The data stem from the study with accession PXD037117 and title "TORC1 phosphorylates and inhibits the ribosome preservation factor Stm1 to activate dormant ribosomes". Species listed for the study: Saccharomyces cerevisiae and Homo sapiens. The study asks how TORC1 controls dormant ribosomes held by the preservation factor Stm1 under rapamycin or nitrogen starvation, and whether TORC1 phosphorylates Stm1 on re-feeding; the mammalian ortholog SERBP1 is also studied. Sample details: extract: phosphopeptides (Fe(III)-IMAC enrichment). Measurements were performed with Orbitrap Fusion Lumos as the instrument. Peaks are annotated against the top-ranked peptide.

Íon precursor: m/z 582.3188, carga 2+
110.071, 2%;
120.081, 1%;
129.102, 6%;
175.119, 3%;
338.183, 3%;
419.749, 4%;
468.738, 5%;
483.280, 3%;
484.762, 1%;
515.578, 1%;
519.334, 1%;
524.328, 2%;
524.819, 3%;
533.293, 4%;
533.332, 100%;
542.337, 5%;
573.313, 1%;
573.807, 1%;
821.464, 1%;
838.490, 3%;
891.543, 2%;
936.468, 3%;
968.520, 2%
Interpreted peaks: nothing assigned
Ranking: unknown
Measured neutral mass: 1162.623 Da